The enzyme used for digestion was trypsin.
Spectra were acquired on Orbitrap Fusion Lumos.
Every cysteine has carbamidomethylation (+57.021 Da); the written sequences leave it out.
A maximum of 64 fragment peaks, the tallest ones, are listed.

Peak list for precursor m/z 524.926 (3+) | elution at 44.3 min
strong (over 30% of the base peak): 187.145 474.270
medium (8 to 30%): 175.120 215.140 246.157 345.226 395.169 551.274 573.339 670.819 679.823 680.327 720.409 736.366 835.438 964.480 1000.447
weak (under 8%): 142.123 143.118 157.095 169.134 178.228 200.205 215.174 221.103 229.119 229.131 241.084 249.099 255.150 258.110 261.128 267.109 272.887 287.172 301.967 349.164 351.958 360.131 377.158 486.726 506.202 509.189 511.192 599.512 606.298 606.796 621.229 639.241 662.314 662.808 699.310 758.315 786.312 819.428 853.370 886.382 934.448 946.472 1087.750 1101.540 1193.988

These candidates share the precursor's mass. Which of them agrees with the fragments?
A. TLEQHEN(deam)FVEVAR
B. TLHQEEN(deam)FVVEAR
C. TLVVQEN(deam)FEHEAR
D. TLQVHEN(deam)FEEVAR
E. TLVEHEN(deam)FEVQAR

A = TLEQHEN(deam)FVEVAR.

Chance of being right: 99%
Marked peaks: 175.120 [y1] | 187.145 [a2] | 215.140 [b2] | 229.119 [int. VE] | 229.131 [y2-NH3] | 246.157 [y2] | 249.099 [int. HE-H2O] | 258.110 [int. EQ] | 267.109 [int. HE] | 287.172 [y5++] | 345.226 [y3] | 377.158 [int. EQH-H2O] | 395.169 [int. EQH] | 474.270 [y4] | 551.274 [y9++] | 573.339 [y5] | 606.298 [y10-H2O++] | 606.796 [y10-NH3++] | 670.819 [y11-H2O++] | 679.823 [y11++] | 680.327 [y11++ 13C] | 720.409 [y6] | 736.366 [y12++] | 835.438 [y7] | 853.370 [b7] | 946.472 [y8-H2O] | 964.480 [y8] | 1000.447 [b8] | 1101.540 [y9]